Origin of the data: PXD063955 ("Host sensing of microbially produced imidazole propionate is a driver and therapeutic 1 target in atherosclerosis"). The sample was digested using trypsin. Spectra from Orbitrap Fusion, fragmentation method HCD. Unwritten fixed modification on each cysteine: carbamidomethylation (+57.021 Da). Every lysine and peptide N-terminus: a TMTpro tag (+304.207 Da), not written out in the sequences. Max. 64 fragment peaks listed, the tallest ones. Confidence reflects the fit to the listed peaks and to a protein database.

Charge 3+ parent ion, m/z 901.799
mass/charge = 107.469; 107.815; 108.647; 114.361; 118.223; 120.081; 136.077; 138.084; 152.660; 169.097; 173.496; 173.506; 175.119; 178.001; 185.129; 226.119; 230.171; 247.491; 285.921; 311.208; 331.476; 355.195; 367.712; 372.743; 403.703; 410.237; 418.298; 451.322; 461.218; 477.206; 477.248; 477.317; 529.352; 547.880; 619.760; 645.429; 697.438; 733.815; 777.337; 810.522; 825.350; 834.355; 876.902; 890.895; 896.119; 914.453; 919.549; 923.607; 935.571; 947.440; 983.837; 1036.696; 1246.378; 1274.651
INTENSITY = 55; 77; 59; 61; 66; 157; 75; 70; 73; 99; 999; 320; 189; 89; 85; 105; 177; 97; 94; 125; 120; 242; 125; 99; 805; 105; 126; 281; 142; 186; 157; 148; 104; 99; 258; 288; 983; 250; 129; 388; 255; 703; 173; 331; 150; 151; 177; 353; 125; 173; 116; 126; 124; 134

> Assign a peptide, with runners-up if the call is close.
DRDN(deam)DSDDVESNLLLPAGIALR - 95%

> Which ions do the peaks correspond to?
PA internal 169.097 | y1 175.119 | IA internal 185.129 | PAG internal 226.119 | b4++ 403.703 | b5++ 461.218 | y5 529.352 | b8++ 619.760 | y7 697.438 | b10++ 733.815 | b11++ 777.337 | y8 810.522 | b12-H2O++ 825.350 | b12++ 834.355 | b13++ 890.895 | precursor-NH3+++ 896.119 | y9 923.607 | b14++ 947.440 | y10 1036.696

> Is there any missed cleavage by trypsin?
The chain stayed uncut after R2, which makes 1.